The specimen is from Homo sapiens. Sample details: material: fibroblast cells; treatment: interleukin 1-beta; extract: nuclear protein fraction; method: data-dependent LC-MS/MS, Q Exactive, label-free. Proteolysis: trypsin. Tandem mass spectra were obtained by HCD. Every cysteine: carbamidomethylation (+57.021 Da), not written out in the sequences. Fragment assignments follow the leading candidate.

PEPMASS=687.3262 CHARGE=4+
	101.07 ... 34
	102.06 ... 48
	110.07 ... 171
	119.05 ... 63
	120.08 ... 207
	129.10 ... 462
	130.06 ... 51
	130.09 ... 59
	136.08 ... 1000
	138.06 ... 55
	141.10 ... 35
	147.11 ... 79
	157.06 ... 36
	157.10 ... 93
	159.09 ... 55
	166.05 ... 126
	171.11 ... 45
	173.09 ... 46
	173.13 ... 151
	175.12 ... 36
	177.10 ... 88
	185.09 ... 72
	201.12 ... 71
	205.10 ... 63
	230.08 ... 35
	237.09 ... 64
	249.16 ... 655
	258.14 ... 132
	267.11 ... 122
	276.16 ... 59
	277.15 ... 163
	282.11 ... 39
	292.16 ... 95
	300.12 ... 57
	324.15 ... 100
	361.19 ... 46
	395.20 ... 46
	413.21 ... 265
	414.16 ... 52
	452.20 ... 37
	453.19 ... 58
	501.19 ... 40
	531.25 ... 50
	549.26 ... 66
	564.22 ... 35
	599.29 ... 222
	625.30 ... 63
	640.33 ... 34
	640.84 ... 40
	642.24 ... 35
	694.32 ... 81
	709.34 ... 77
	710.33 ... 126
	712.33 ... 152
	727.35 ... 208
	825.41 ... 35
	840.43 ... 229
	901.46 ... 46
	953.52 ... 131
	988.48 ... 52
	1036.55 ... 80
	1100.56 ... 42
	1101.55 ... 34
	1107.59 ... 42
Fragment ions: 101.07 = Imm-Q; 102.06 = Imm-E; 110.07 = Imm-H; 120.08 = Imm-F; 129.10 = y1-H2O; 130.09 = y1-NH3; 136.08 = Imm-Y; 147.11 = y1; 157.10 = int SP-CO; 159.09 = Imm-W; 177.10 = int GF-CO; 185.09 = int SP; 205.10 = int GF; 230.08 = int DN; 249.16 = a2; 258.14 = y2-H2O; 267.11 = int HE; 276.16 = y2; 277.15 = b2; 282.11 = int PSD-H2O; 292.16 = int YK; 300.12 = int PSD; 324.15 = int WH; 395.20 = y3-H2O; 413.21 = y3; 414.16 = int PSDN; 452.20 = int QWH; 453.19 = int WHE; 501.19 = int PSDNS; 599.29 = y4; 709.34 = y5-H2O; 710.33 = y5-NH3; 727.35 = y5; 840.43 = y6; 953.52 = y7; 988.48 = b8; 1036.55 = y8-CH4SO; 1100.56 = y8; 1107.59 = y9-CH4SO
Possible peptides:
  YIYKGFESPSDNSSAM[+15.9949]LLQWHEK (99%)
Formula: C124H180N30O39S
Calculated monoisotopic mass: 2745.2745 Da
Precursor mass error: +0.4 ppm
Explained intensity: 79%
Protein's organism: Homo sapiens
Observed mass: 2745.276 Da
Residues whose order the peaks leave open: Y1-I2, Y3-S8, P9-A15